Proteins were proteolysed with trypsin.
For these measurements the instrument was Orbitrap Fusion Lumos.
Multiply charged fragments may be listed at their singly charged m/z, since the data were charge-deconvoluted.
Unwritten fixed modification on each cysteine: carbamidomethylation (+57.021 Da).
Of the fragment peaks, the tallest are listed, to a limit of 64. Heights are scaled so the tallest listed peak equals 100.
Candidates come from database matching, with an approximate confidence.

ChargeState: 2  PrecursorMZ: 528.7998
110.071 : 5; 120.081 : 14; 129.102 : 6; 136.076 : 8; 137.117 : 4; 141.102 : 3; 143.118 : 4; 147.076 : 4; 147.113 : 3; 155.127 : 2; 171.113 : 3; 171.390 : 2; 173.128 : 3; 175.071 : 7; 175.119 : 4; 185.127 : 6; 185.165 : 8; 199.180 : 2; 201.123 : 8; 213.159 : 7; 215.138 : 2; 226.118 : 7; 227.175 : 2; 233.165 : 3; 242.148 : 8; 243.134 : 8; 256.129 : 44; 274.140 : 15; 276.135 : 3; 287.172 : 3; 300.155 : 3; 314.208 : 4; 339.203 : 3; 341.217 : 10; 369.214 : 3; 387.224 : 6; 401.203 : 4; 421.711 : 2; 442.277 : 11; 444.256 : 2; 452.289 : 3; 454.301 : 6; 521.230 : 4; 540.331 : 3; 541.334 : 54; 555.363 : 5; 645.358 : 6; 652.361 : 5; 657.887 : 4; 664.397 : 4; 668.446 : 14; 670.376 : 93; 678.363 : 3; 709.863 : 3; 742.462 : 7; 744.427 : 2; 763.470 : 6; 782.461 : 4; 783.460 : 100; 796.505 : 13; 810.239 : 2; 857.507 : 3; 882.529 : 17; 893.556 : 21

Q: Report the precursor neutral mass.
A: Neutral mass: 1055.585 Da; formula: (m/z − 1.00728) × 2.

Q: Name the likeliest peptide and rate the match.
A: SSVLESLVGR[+10.0083] - almost certain, 99%

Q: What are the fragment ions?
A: a2 (147.076), int. SL-CO (173.128), b2 (175.071), y1 (185.127), int. VL-CO (185.165), int. SL (201.123), int. VL (213.159), int. LE-CO (215.138), y2 (242.148), int. LE (243.134), b3-H2O (256.129), b3 (274.140), y3 (341.217), b4-H2O (369.214), b4 (387.224), y4 (454.301), y5 (541.334), y6-H2O (652.361), y6 (670.376), y7 (783.460), y8 (882.529)